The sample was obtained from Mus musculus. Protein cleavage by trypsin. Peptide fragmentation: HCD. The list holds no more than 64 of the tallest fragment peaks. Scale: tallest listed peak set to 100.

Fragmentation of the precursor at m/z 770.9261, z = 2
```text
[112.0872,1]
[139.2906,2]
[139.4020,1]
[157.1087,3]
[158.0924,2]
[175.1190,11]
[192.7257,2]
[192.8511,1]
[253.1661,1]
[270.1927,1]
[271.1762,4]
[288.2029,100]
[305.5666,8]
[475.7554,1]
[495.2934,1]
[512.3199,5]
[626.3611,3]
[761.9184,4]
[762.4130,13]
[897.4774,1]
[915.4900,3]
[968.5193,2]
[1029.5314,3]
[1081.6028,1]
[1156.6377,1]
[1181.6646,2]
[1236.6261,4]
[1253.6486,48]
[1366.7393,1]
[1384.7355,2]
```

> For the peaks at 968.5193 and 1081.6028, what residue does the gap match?
Subtraction gives 113.0835, which matches the residue mass of leucine or isoleucine (L/I) (113.0841).

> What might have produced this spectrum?
RLLENPSSALGDIR (0.99)

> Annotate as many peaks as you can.
112.0872 Imm-R-NH3; 157.1087 y1-H2O; 158.0924 y1-NH3; 175.1190 y1; 253.1661 b2-NH3; 270.1927 b2; 271.1762 y2-NH3; 288.2029 y2; 475.7554 b9-H2O++; 495.2934 b4-NH3; 512.3199 b4; 626.3611 b5; 761.9184 precursor-H2O++; 762.4130 precursor-NH3++; 897.4774 b8; 915.4900 y9; 968.5193 b9; 1029.5314 y10; 1081.6028 b10; 1236.6261 b12-NH3; 1253.6486 b12; 1366.7393 b13; 1384.7355 y13

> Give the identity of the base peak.
Peak at m/z 288.2029, assigned y2: the last 2 residues (IR), charge 1+.